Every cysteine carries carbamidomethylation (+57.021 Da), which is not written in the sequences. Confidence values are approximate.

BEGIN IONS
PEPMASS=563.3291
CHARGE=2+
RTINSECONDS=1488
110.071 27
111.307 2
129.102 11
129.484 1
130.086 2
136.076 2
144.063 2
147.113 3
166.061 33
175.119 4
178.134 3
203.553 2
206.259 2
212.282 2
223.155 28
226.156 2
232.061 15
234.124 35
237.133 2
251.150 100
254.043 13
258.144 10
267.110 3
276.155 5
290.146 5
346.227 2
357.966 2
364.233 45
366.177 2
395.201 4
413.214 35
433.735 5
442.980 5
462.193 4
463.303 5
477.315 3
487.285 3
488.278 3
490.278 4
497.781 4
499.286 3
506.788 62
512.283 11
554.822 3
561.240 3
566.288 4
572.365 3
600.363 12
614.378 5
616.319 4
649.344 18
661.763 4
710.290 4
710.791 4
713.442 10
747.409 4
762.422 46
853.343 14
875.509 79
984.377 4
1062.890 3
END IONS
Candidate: IHILHVHEK - 99%
Molecular formula: C52H84N16O12
Explained intensity: 72%
Bond coverage: 8 of 8
Species: Homo sapiens
Order not fixed by the main ion series: none
Peak annotations:
m/z 110.071: imm. H
m/z 129.102: y1-H2O
m/z 130.086: y1-NH3
m/z 147.113: y1
m/z 223.155: a2
m/z 237.133: internal-HV
m/z 251.150: b2
m/z 258.144: y2-H2O
m/z 267.110: internal-HE
m/z 276.155: y2
m/z 346.227: b3-H2O
m/z 364.233: b3
m/z 366.177: internal-VHE
m/z 395.201: y3-H2O
m/z 413.214: y3
m/z 463.303: internal-ILHV
m/z 477.315: b4
m/z 490.278: b8 2+
m/z 497.781: y8-H2O 2+
m/z 506.788: y8 2+
m/z 512.283: y4
m/z 554.822: prec-NH3 2+
m/z 614.378: b5
m/z 649.344: y5
m/z 713.442: b6
m/z 762.422: y6
m/z 875.509: y7

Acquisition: The sample material stems from Homo sapiens. Proteins were cut into peptides with trypsin. Dissociation method: HCD.